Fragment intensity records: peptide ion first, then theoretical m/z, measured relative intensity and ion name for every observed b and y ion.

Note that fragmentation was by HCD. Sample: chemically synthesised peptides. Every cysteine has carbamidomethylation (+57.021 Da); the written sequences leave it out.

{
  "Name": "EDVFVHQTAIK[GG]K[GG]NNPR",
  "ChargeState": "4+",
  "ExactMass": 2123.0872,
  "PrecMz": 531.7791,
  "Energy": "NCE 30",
  "peak_list": [[175.119,0.06,"y1"],[245.077,0.11,"b2"],[272.172,0.30,"y2"],[344.145,0.03,"b3"],[371.701,0.07,"y5(2+)"],[386.215,0.13,"y3"],[428.203,0.02,"b7(2+)"],[492.770,0.31,"y6(2+)"],[500.258,0.29,"y4"],[512.278,0.70,"y11(3+)"],[545.301,0.51,"y12(3+)"],[549.312,0.24,"y7(2+)"],[584.831,0.13,"y8(2+)"],[594.324,1.00,"y13(3+)"],[618.315,0.02,"b14(3+)"],[627.346,0.24,"y14(3+)"],[635.355,0.11,"y9(2+)"],[665.689,0.08,"y15(3+)"],[699.384,0.17,"y10(2+)"],[742.395,0.29,"y5"],[767.914,0.32,"y11(2+)"],[817.448,0.06,"y12(2+)"],[890.982,0.03,"y13(2+)"],[984.533,0.09,"y6"],[1097.617,0.02,"y7"]]
}

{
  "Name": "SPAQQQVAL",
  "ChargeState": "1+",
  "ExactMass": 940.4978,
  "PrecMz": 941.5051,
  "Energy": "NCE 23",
  "peak_list": [[384.188,0.06,"b4"],[430.266,0.02,"y4"],[512.246,0.20,"b5"],[558.325,0.08,"y5"],[640.305,0.34,"b6"],[686.383,0.05,"y6"],[739.373,1.00,"b7"],[757.420,0.02,"y7"],[810.410,0.52,"b8"],[854.473,0.02,"y8"]]
}

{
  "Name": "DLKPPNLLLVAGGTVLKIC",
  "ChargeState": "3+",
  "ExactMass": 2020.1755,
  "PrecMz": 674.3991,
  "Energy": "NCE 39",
  "peak_list": [[179.048,0.80,"y1"],[229.118,0.25,"b2"],[292.133,0.28,"y2"],[333.184,0.05,"b6(2+)"],[389.727,0.31,"b7(2+)"],[420.228,0.54,"y3"],[446.269,0.18,"b8(2+)"],[454.266,0.05,"b4"],[502.811,0.05,"b9(2+)"],[533.312,0.39,"y4"],[552.345,0.09,"b10(2+)"],[632.380,0.08,"y5"],[665.362,0.49,"b6"],[778.446,1.00,"b7"],[790.449,0.06,"y7"],[847.471,0.20,"y8"],[891.530,0.71,"b8"],[918.508,0.20,"y9"],[1004.614,0.31,"b9"],[1017.576,0.06,"y10"],[1103.682,0.05,"b10"]]
}

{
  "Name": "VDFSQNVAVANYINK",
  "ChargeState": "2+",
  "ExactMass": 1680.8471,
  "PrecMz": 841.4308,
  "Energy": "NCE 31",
  "peak_list": [[147.113,0.09,"y1"],[215.103,0.29,"b2"],[261.156,0.52,"y2"],[362.171,0.21,"b3"],[374.240,0.28,"y3"],[449.203,0.12,"b4"],[537.303,0.24,"y4"],[577.262,0.11,"b5"],[651.346,0.28,"y5"],[691.305,0.20,"b6"],[722.383,0.71,"y6"],[790.373,0.13,"b7"],[821.452,0.38,"y7"],[861.410,0.06,"b8"],[892.489,1.00,"y8"],[960.479,0.03,"b9"],[991.557,0.25,"y9"],[1105.600,0.32,"y10"],[1233.659,0.09,"y11"],[1320.691,0.12,"y12"],[1467.759,0.01,"y13"]]
}

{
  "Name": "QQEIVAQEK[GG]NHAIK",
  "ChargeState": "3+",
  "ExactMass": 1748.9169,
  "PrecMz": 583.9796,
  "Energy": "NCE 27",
  "peak_list": [[147.113,0.15,"y1"],[257.124,0.06,"b2"],[260.197,0.08,"y2"],[331.234,0.05,"y3"],[412.741,0.05,"y6(2+)"],[477.262,0.07,"y7(2+)"],[541.291,0.10,"y8(2+)"],[576.810,1.00,"y9(2+)"],[582.336,0.11,"y5"],[598.320,0.03,"b5"],[626.344,1.00,"y10(2+)"],[682.886,0.44,"y11(2+)"],[747.407,0.57,"y12(2+)"],[802.413,0.05,"b13(2+)"],[811.436,0.06,"y13(2+)"],[824.474,0.11,"y6"],[953.516,0.16,"y7"],[1081.575,0.06,"y8"],[1152.612,0.07,"y9"]]
}

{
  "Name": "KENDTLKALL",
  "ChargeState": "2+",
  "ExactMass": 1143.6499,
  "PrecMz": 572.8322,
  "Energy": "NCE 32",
  "peak_list": [[132.102,0.17,"y1"],[245.186,0.49,"y2"],[258.145,0.11,"b2"],[316.223,0.03,"y3"],[372.188,0.06,"b3"],[415.224,0.05,"b7(2+)"],[444.318,0.24,"y4"],[450.743,1.00,"b8(2+)"],[487.215,0.29,"b4"],[507.285,0.68,"b9(2+)"],[557.402,0.05,"y5"],[588.262,0.14,"b5"],[658.450,0.05,"y6"],[701.346,0.87,"b6"],[829.441,0.57,"b7"],[887.520,0.14,"y8"],[900.479,0.43,"b8"],[1013.563,0.05,"b9"],[1016.562,0.16,"y9"]]
}

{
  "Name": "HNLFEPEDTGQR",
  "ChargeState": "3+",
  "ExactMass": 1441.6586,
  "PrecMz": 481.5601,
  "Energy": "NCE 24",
  "peak_list": [[175.119,0.06,"y1"],[231.127,0.02,"y4(2+)"],[252.109,0.14,"b2"],[256.634,0.05,"b4(2+)"],[288.640,0.02,"y5(2+)"],[303.178,0.02,"y2"],[321.156,0.03,"b5(2+)"],[360.199,0.18,"y3"],[365.193,0.29,"b3"],[369.682,0.03,"b6(2+)"],[401.688,1.00,"y7(2+)"],[461.247,0.24,"y4"],[512.262,0.38,"b4"],[542.241,0.02,"b9(2+)"],[576.274,0.56,"y5"],[596.286,0.01,"y10(2+)"],[641.304,0.84,"b5"],[705.316,0.19,"y6"],[802.369,0.34,"y7"],[867.400,0.04,"b7"],[982.427,0.02,"b8"]]
}

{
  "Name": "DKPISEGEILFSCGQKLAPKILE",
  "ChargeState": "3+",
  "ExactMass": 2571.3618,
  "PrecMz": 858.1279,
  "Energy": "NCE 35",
  "peak_list": [[148.060,0.42,"y1"],[244.129,0.56,"b2"],[261.145,0.73,"y2"],[341.182,0.11,"b3"],[374.229,0.08,"y3"],[428.706,0.04,"b8(2+)"],[454.266,0.18,"b4"],[456.300,0.05,"y8(2+)"],[485.248,0.04,"b9(2+)"],[502.324,0.10,"y4"],[541.298,0.07,"b5"],[548.840,0.04,"y10(2+)"],[599.376,1.00,"y5"],[628.855,0.04,"y11(2+)"],[670.413,0.33,"y6"],[672.371,0.21,"y12(2+)"],[727.362,0.19,"b7"],[745.905,0.10,"y13(2+)"],[783.497,0.15,"y7"],[802.447,0.12,"y14(2+)"],[856.405,0.26,"b8"],[911.592,0.11,"y8"],[923.511,0.05,"y16(2+)"],[952.021,0.19,"y17(2+)"],[969.489,0.33,"b9"],[987.504,0.32,"b18(2+)"],[1016.543,0.10,"y18(2+)"],[1060.059,0.36,"y19(2+)"],[1082.573,0.19,"b10"],[1096.672,0.08,"y10"],[1100.078,0.05,"b20(2+)"],[1116.601,0.08,"y20(2+)"],[1156.620,0.05,"b21(2+)"],[1165.127,0.25,"y21(2+)"],[1229.641,0.07,"b11"],[1256.703,0.05,"y11"],[1343.735,0.23,"y12"],[1490.804,0.07,"y13"]]
}

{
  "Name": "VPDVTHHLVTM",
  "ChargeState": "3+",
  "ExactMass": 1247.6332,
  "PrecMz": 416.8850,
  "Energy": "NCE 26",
  "peak_list": [[150.058,0.73,"y1"],[197.128,0.05,"b2"],[251.106,0.50,"y2"],[312.155,0.07,"b3"],[350.174,0.02,"y3"],[393.698,0.30,"b7(2+)"],[411.224,0.03,"b4"],[450.240,1.00,"b8(2+)"],[499.775,0.35,"b9(2+)"],[512.271,0.01,"b5"],[526.763,0.02,"y9(2+)"],[550.298,0.16,"b10(2+)"],[575.290,0.38,"y10(2+)"],[600.317,0.01,"y5"],[649.330,0.06,"b6"],[786.389,0.11,"b7"],[838.424,0.01,"y7"],[899.473,0.19,"b8"],[937.492,0.02,"y8"],[1052.519,0.02,"y9"]]
}